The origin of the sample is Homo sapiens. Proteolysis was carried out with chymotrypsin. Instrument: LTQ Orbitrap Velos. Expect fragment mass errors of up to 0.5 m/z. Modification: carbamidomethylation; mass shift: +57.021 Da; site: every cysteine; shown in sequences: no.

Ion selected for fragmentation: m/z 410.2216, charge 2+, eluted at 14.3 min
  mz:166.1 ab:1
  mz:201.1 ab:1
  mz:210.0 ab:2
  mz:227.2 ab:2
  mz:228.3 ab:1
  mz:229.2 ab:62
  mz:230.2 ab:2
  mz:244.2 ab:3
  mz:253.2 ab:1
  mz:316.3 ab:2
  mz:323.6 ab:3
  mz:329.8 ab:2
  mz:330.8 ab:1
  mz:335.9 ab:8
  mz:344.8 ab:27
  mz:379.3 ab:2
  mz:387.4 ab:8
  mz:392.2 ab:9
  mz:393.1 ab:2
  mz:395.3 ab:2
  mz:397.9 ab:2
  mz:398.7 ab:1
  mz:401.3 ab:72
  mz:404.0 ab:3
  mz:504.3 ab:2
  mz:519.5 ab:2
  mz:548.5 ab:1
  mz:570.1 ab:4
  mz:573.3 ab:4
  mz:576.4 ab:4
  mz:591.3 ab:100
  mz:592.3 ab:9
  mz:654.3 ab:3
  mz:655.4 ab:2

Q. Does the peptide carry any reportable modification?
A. No modifications to list.

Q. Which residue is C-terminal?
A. Leucine or isoleucine, symbol L/I.

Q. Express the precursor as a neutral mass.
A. Computed: 818.429 Da. Method: (m/z − 1.00728) × 2.

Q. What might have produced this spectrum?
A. SRYPSPL - high

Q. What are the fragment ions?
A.
591.3 b5
401.3 precursor-18(2+)
229.2 y2
344.8 b6(2+)
592.3 b5 isotope
335.9 b6-18(2+)
576.4 y5
573.3 b5-18
244.2 b2

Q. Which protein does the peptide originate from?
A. Netrin-G2 (NTNG2, Q96CW9), residues 113 to 119.

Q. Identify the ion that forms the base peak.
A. The annotation at m/z 591.3 is b5, which stands for the first 5 residues (SRYPS), charge 1+.

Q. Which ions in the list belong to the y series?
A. y2 and y5.

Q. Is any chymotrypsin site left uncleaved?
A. No missed sites.